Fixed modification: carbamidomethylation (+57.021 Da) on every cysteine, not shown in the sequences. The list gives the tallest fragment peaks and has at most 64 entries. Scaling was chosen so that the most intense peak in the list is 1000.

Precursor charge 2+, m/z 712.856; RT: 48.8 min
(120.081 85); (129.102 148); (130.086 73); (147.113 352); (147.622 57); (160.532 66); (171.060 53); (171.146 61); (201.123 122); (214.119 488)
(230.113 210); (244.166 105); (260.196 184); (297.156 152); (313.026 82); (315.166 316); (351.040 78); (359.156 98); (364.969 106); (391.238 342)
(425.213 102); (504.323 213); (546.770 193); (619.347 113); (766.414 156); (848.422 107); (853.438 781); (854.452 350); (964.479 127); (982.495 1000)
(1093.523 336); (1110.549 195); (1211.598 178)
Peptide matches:
1. GGVTQESFDLMIK [near certain]
Molecular formula: C62H101N15O21S
Monoisotopic mass: 1423.7017 Da
Matched intensity: 74%
Bond coverage: 9 of 12
Species: Homo sapiens
Stretches of unproven order: G1-V3, E6-S7
Labelled peaks:
(120.081 85) imm. F; (129.102 148) y1-H2O; (130.086 73) y1-NH3; (147.113 352) y1; (147.622 57) ?; (160.532 66) ?; (171.060 53) ?; (171.146 61) ?; (201.123 122) VT internal; (214.119 488) b3
(230.113 210) TQ internal; (244.166 105) ?; (260.196 184) y2; (297.156 152) b4-H2O; (313.026 82) ?; (315.166 316) b4; (351.040 78) ?; (359.156 98) TQE internal; (364.969 106) ?; (391.238 342) y3
(425.213 102) b5-H2O; (504.323 213) y4; (546.770 193) y9-H2O²⁺; (619.347 113) y5; (766.414 156) y6; (848.422 107) ?; (853.438 781) ?; (854.452 350) ?; (964.479 127) y8-H2O; (982.495 1000) y8
(1093.523 336) y9-NH3; (1110.549 195) y9; (1211.598 178) y10

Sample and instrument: Derived from Homo sapiens. Fragmentation used: HCD.